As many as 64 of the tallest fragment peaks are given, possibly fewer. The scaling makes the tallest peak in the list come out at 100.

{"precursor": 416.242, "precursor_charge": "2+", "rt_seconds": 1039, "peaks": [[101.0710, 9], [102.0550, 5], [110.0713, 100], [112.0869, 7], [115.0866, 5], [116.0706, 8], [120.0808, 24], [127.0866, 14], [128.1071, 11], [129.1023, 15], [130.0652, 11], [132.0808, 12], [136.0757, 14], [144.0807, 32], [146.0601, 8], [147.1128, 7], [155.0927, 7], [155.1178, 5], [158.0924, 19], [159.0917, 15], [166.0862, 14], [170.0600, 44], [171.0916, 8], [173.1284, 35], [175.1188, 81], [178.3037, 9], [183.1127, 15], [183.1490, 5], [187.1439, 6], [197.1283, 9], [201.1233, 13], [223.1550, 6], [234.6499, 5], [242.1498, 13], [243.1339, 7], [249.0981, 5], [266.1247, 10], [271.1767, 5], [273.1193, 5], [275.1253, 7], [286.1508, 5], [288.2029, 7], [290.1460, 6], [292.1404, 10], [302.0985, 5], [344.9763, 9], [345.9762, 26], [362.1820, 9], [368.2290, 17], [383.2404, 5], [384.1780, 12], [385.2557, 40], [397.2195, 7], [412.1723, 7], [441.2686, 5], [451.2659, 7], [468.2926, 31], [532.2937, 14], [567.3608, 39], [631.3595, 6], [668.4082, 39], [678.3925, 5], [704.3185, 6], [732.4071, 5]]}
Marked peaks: {"y1": 175.1188, "y2": 288.2029, "y3": 385.2557, "y4": 532.2937, "y5": 631.3595, "y6": 732.4071, "b2": 201.1233, "y1-NH3": 158.0924, "y2-NH3": 271.1767, "y3-NH3": 368.2290, "y4-CH4SO": 468.2926, "y5-CH4SO": 567.3608, "y6-CH4SO": 668.4082, "b2-H2O": 183.1127, "a2": 173.1284, "immonium R-NH3": 112.0869}
First choice: VTVM(+15.99)PLR, very high, 99%
Chemical formula: C36H66N10O10S; Theoretical neutral mass: 830.4684 Da; Explained intensity: 39%; Measured neutral mass: 830.469 Da; Specificity: one end was not made by the enzyme; Order taken from the database: none

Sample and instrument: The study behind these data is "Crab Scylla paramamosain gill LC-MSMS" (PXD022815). Sample species: Scylla paramamosain. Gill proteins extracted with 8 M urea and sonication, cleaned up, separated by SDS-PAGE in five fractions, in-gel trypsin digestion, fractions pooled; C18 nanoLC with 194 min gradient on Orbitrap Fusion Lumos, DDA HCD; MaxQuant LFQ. The proteins underwent trypsin digestion. The fragmentation method was HCD, and the measurements were made on Orbitrap Fusion Lumos.